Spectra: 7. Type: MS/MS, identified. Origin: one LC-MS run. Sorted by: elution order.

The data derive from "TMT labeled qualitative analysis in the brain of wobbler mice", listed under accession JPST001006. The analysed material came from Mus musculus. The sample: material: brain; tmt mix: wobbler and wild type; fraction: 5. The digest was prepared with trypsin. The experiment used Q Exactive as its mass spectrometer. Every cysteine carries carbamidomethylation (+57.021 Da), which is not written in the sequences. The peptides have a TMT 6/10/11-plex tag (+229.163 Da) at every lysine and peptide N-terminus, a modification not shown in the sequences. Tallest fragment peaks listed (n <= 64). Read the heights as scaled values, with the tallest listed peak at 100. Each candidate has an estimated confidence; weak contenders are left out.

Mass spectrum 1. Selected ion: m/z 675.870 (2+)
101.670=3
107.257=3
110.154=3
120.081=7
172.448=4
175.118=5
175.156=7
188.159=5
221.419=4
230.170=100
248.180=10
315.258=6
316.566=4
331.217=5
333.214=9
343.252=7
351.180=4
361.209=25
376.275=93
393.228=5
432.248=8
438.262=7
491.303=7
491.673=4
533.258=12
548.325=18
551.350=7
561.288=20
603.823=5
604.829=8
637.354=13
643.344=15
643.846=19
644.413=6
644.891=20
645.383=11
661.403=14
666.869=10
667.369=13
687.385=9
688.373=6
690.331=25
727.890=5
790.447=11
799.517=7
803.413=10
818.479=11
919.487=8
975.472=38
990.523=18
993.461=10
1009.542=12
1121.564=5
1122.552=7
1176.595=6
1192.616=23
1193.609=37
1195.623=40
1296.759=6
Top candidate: MAEEIGDK
ID confidence: 99%
Modifications: only the fixed ones; Calculated mass: 1349.7266 Da; Share of listed intensity explained: 52%; Backbone bonds with an ion: 7 of 7; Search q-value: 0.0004
Annotated peaks:
101.670=3 unassigned
107.257=3 unassigned
110.154=3 unassigned
120.081=7 unassigned
172.448=4 unassigned
175.118=5 unassigned
175.156=7 unassigned
188.159=5 unassigned
221.419=4 unassigned
230.170=100 intact tag
248.180=10 unassigned
315.258=6 unassigned
316.566=4 unassigned
331.217=5 unassigned
333.214=9 a(1)
343.252=7 unassigned
351.180=4 unassigned
361.209=25 b(1)
376.275=93 y(1)
393.228=5 unassigned
432.248=8 b(2)
438.262=7 unassigned
491.303=7 y(2)
491.673=4 unassigned
533.258=12 unassigned
548.325=18 y(3)
551.350=7 unassigned
561.288=20 b(3)
603.823=5 unassigned
604.829=8 unassigned
637.354=13 unassigned
643.344=15 unassigned
643.846=19 unassigned
644.413=6 unassigned
644.891=20 unassigned
645.383=11 unassigned
661.403=14 y(4)
666.869=10 prec-H2O++
667.369=13 prec-H2O++ iso1
687.385=9 unassigned
688.373=6 unassigned
690.331=25 b(4)
727.890=5 unassigned
790.447=11 y(5)
799.517=7 unassigned
803.413=10 b(5)
818.479=11 unassigned
919.487=8 y(6)
975.472=38 b(7)
990.523=18 y(7)
993.461=10 unassigned
1009.542=12 unassigned
1121.564=5 unassigned
1122.552=7 unassigned
1176.595=6 unassigned
1192.616=23 unassigned
1193.609=37 unassigned
1195.623=40 unassigned
1296.759=6 unassigned

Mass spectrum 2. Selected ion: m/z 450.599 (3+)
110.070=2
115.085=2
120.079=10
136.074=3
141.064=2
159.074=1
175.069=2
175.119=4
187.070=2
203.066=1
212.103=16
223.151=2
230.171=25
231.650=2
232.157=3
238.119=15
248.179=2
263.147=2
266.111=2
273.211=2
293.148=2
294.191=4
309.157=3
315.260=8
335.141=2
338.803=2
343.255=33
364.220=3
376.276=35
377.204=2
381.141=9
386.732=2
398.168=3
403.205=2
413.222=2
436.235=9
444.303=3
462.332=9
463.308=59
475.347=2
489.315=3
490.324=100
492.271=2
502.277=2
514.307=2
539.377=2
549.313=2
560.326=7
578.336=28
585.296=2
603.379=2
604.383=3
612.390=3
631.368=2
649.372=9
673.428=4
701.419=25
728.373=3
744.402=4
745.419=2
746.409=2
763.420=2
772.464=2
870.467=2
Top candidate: LFPNADSK
ID confidence: 99%
Modifications: only the fixed ones; Calculated mass: 1348.7756 Da; Share of listed intensity explained: 76%; Backbone bonds with an ion: 7 of 7; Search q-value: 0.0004
Annotated peaks:
110.070=2 unassigned
115.085=2 unassigned
120.079=10 F immonium
136.074=3 unassigned
141.064=2 unassigned
159.074=1 unassigned
175.069=2 unassigned
175.119=4 unassigned
187.070=2 internal-AD
203.066=1 internal-DS
212.103=16 internal-PN
223.151=2 y(2)-H2O++
230.171=25 intact tag
231.650=2 unassigned
232.157=3 y(2)++
238.119=15 unassigned
248.179=2 unassigned
263.147=2 unassigned
266.111=2 unassigned
273.211=2 unassigned
293.148=2 unassigned
294.191=4 unassigned
309.157=3 unassigned
315.260=8 a(1)
335.141=2 unassigned
338.803=2 unassigned
343.255=33 b(1)
364.220=3 unassigned
376.276=35 y(1)
377.204=2 unassigned
381.141=9 unassigned
386.732=2 unassigned
398.168=3 internal-PNAD
403.205=2 unassigned
413.222=2 unassigned
436.235=9 unassigned
444.303=3 unassigned
462.332=9 a(2)
463.308=59 y(2)
475.347=2 unassigned
489.315=3 unassigned
490.324=100 b(2)
492.271=2 unassigned
502.277=2 unassigned
514.307=2 unassigned
539.377=2 unassigned
549.313=2 unassigned
560.326=7 y(3)-H2O
578.336=28 y(3)
585.296=2 unassigned
603.379=2 unassigned
604.383=3 unassigned
612.390=3 unassigned
631.368=2 y(4)-H2O
649.372=9 y(4)
673.428=4 a(4)
701.419=25 b(4)
728.373=3 unassigned
744.402=4 unassigned
745.419=2 unassigned
746.409=2 unassigned
763.420=2 y(5)
772.464=2 b(5)
870.467=2 unassigned

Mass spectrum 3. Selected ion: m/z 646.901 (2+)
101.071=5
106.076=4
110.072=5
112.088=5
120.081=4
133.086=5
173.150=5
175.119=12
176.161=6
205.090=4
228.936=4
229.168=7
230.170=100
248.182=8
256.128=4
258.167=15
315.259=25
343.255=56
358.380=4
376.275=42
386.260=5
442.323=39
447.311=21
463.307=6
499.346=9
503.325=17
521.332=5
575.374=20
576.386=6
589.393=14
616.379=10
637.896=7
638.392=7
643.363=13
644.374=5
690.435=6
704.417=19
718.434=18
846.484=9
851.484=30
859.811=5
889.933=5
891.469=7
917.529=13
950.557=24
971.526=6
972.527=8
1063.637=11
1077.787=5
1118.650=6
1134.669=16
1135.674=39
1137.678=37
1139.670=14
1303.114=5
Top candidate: LVFEQAK
ID confidence: 99%
Modifications: only the fixed ones; Calculated mass: 1291.7906 Da; Share of listed intensity explained: 58%; Backbone bonds with an ion: 6 of 6; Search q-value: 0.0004
Annotated peaks:
101.071=5 Q immonium
106.076=4 unassigned
110.072=5 unassigned
112.088=5 unassigned
120.081=4 F immonium
133.086=5 unassigned
173.150=5 unassigned
175.119=12 unassigned
176.161=6 unassigned
205.090=4 unassigned
228.936=4 unassigned
229.168=7 unassigned
230.170=100 intact tag
248.182=8 unassigned
256.128=4 unassigned
258.167=15 unassigned
315.259=25 a(1)
343.255=56 b(1)
358.380=4 unassigned
376.275=42 y(1)
386.260=5 unassigned
442.323=39 b(2)
447.311=21 y(2)
463.307=6 unassigned
499.346=9 unassigned
503.325=17 unassigned
521.332=5 unassigned
575.374=20 y(3)
576.386=6 unassigned
589.393=14 b(3)
616.379=10 unassigned
637.896=7 prec-H2O++
638.392=7 prec-NH3++
643.363=13 unassigned
644.374=5 unassigned
690.435=6 a(4)
704.417=19 y(4)
718.434=18 b(4)
846.484=9 b(5)
851.484=30 y(5)
859.811=5 unassigned
889.933=5 unassigned
891.469=7 unassigned
917.529=13 b(6)
950.557=24 y(6)
971.526=6 unassigned
972.527=8 unassigned
1063.637=11 unassigned
1077.787=5 unassigned
1118.650=6 unassigned
1134.669=16 unassigned
1135.674=39 unassigned
1137.678=37 unassigned
1139.670=14 unassigned
1303.114=5 unassigned

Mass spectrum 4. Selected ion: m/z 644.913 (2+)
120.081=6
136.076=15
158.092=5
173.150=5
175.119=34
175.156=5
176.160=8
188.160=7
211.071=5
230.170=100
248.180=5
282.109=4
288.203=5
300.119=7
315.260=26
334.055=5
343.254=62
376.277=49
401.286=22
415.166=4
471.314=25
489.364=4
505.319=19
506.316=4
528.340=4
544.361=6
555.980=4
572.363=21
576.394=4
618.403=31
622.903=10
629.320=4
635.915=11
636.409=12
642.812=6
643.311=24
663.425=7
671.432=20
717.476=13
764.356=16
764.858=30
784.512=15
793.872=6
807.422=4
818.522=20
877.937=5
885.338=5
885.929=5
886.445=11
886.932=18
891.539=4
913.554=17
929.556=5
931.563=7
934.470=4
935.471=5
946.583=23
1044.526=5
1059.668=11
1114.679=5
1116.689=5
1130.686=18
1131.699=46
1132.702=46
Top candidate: LQTVLEK
ID confidence: 99%
Modifications: only the fixed ones; Calculated mass: 1287.8168 Da; Share of listed intensity explained: 50%; Backbone bonds with an ion: 6 of 6; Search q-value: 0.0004
Annotated peaks:
120.081=6 unassigned
136.076=15 unassigned
158.092=5 unassigned
173.150=5 unassigned
175.119=34 unassigned
175.156=5 unassigned
176.160=8 unassigned
188.160=7 unassigned
211.071=5 unassigned
230.170=100 intact tag
248.180=5 unassigned
282.109=4 unassigned
288.203=5 unassigned
300.119=7 unassigned
315.260=26 a(1)
334.055=5 unassigned
343.254=62 b(1)
376.277=49 y(1)
401.286=22 unassigned
415.166=4 unassigned
471.314=25 b(2)
489.364=4 unassigned
505.319=19 y(2)
506.316=4 unassigned
528.340=4 unassigned
544.361=6 a(3)
555.980=4 unassigned
572.363=21 b(3)
576.394=4 unassigned
618.403=31 y(3)
622.903=10 unassigned
629.320=4 unassigned
635.915=11 prec-H2O++
636.409=12 prec-NH3++
642.812=6 unassigned
643.311=24 unassigned
663.425=7 unassigned
671.432=20 b(4)
717.476=13 y(4)
764.356=16 unassigned
764.858=30 unassigned
784.512=15 b(5)
793.872=6 unassigned
807.422=4 unassigned
818.522=20 y(5)
877.937=5 unassigned
885.338=5 unassigned
885.929=5 unassigned
886.445=11 unassigned
886.932=18 unassigned
891.539=4 unassigned
913.554=17 b(6)
929.556=5 y(6)-NH3
931.563=7 unassigned
934.470=4 unassigned
935.471=5 unassigned
946.583=23 y(6)
1044.526=5 unassigned
1059.668=11 unassigned
1114.679=5 unassigned
1116.689=5 unassigned
1130.686=18 unassigned
1131.699=46 unassigned
1132.702=46 unassigned

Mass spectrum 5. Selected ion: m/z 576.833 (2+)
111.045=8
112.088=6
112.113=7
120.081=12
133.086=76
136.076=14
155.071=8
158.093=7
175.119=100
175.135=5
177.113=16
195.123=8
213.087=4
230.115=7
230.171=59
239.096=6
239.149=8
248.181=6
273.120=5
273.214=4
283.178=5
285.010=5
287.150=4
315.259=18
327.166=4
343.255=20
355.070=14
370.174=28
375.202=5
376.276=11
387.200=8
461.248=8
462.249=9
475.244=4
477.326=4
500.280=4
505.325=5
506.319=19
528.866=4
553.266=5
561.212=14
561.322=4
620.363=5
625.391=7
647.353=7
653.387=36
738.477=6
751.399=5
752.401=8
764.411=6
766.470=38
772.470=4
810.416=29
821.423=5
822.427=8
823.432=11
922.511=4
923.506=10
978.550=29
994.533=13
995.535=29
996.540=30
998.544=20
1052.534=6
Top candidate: IYFLPDR
ID confidence: 98%
Modifications: only the fixed ones; Calculated mass: 1151.6542 Da; Share of listed intensity explained: 52%; Backbone bonds with an ion: 5 of 6; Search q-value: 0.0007
Annotated peaks:
111.045=8 unassigned
112.088=6 R-NH3 immonium
112.113=7 unassigned
120.081=12 F immonium
133.086=76 unassigned
136.076=14 Y immonium
155.071=8 unassigned
158.093=7 y(1)-NH3
175.119=100 y(1)
175.135=5 unassigned
177.113=16 unassigned
195.123=8 unassigned
213.087=4 internal-PD
230.115=7 unassigned
230.171=59 intact tag
239.096=6 unassigned
239.149=8 unassigned
248.181=6 unassigned
273.120=5 y(2)-NH3
273.214=4 unassigned
283.178=5 unassigned
285.010=5 unassigned
287.150=4 unassigned
315.259=18 a(1)
327.166=4 unassigned
343.255=20 b(1)
355.070=14 unassigned
370.174=28 y(3)-NH3
375.202=5 unassigned
376.276=11 unassigned
387.200=8 y(3)
461.248=8 unassigned
462.249=9 unassigned
475.244=4 unassigned
477.326=4 unassigned
500.280=4 y(4)
505.325=5 unassigned
506.319=19 b(2)
528.866=4 unassigned
553.266=5 unassigned
561.212=14 unassigned
561.322=4 unassigned
620.363=5 unassigned
625.391=7 a(3)
647.353=7 y(5)
653.387=36 b(3)
738.477=6 a(4)
751.399=5 unassigned
752.401=8 unassigned
764.411=6 unassigned
766.470=38 b(4)
772.470=4 unassigned
810.416=29 y(6)
821.423=5 unassigned
822.427=8 unassigned
823.432=11 unassigned
922.511=4 unassigned
923.506=10 unassigned
978.550=29 b(6)
994.533=13 unassigned
995.535=29 unassigned
996.540=30 unassigned
998.544=20 unassigned
1052.534=6 unassigned

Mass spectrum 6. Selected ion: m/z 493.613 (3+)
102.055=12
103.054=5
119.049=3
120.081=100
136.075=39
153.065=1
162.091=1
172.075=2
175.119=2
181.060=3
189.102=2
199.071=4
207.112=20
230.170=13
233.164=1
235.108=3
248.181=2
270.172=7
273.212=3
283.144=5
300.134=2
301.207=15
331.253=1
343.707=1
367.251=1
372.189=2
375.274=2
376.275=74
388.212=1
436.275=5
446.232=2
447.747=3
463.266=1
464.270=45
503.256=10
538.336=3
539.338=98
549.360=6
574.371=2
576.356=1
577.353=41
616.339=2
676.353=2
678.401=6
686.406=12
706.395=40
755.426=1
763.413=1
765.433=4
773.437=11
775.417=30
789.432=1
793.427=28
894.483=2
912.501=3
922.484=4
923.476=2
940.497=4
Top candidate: AYLESFYK
ID confidence: 99%
Modifications: only the fixed ones; Calculated mass: 1477.8223 Da; Share of listed intensity explained: 89%; Backbone bonds with an ion: 7 of 7; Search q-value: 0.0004
Annotated peaks:
102.055=12 E immonium
103.054=5 unassigned
119.049=3 unassigned
120.081=100 F immonium
136.075=39 Y immonium
153.065=1 unassigned
162.091=1 unassigned
172.075=2 unassigned
175.119=2 unassigned
181.060=3 unassigned
189.102=2 unassigned
199.071=4 unassigned
207.112=20 internal-SF-CO
230.170=13 intact tag
233.164=1 unassigned
235.108=3 internal-SF
248.181=2 unassigned
270.172=7 y(2)++
273.212=3 a(1)
283.144=5 unassigned
300.134=2 unassigned
301.207=15 b(1)
331.253=1 unassigned
343.707=1 y(3)++
367.251=1 unassigned
372.189=2 unassigned
375.274=2 unassigned
376.275=74 y(1)
388.212=1 unassigned
436.275=5 a(2)
446.232=2 unassigned
447.747=3 unassigned
463.266=1 unassigned
464.270=45 b(2)
503.256=10 unassigned
538.336=3 unassigned
539.338=98 y(2)
549.360=6 a(3)
574.371=2 unassigned
576.356=1 unassigned
577.353=41 b(3)
616.339=2 unassigned
676.353=2 unassigned
678.401=6 a(4)
686.406=12 y(3)
706.395=40 b(4)
755.426=1 y(4)-H2O
763.413=1 unassigned
765.433=4 a(5)
773.437=11 y(4)
775.417=30 b(5)-H2O
789.432=1 unassigned
793.427=28 b(5)
894.483=2 unassigned
912.501=3 a(6)
922.484=4 b(6)-H2O
923.476=2 unassigned
940.497=4 b(6)

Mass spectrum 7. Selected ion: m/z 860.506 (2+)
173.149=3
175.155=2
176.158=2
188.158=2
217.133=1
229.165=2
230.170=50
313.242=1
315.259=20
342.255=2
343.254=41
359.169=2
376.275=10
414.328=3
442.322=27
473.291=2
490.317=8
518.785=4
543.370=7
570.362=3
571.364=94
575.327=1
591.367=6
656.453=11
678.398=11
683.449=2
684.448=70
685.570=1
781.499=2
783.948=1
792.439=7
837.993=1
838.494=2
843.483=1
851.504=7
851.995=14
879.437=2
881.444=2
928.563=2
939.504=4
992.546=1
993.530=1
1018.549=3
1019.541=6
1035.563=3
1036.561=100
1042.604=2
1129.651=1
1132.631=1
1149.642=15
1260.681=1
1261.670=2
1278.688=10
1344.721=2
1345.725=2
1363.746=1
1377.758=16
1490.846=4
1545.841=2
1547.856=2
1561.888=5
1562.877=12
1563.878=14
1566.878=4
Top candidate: IVEIPFNSTNK
ID confidence: 99%
Modifications: only the fixed ones; Calculated mass: 1718.9973 Da; Share of listed intensity explained: 88%; Backbone bonds with an ion: 10 of 10; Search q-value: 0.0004
Annotated peaks:
173.149=3 unassigned
175.155=2 unassigned
176.158=2 unassigned
188.158=2 unassigned
217.133=1 unassigned
229.165=2 unassigned
230.170=50 intact tag
313.242=1 unassigned
315.259=20 a(1)
342.255=2 unassigned
343.254=41 b(1)
359.169=2 internal-PFN
376.275=10 y(1)
414.328=3 a(2)
442.322=27 b(2)
473.291=2 y(2)-NH3
490.317=8 y(2)
518.785=4 y(7)++
543.370=7 a(3)
570.362=3 unassigned
571.364=94 b(3)
575.327=1 y(8)++
591.367=6 y(3)
656.453=11 a(4)
678.398=11 y(4)
683.449=2 unassigned
684.448=70 b(4)
685.570=1 unassigned
781.499=2 b(5)
783.948=1 unassigned
792.439=7 y(5)
837.993=1 unassigned
838.494=2 unassigned
843.483=1 unassigned
851.504=7 prec-H2O++
851.995=14 prec-NH3++
879.437=2 unassigned
881.444=2 unassigned
928.563=2 b(6)
939.504=4 y(6)
992.546=1 unassigned
993.530=1 unassigned
1018.549=3 y(7)-H2O
1019.541=6 y(7)-NH3
1035.563=3 unassigned
1036.561=100 y(7)
1042.604=2 b(7)
1129.651=1 b(8)
1132.631=1 y(8)-NH3
1149.642=15 y(8)
1260.681=1 y(9)-H2O
1261.670=2 y(9)-NH3
1278.688=10 y(9)
1344.721=2 b(10)
1345.725=2 b(10) iso1
1363.746=1 unassigned
1377.758=16 y(10)
1490.846=4 unassigned
1545.841=2 unassigned
1547.856=2 unassigned
1561.888=5 unassigned
1562.877=12 unassigned
1563.878=14 unassigned
1566.878=4 unassigned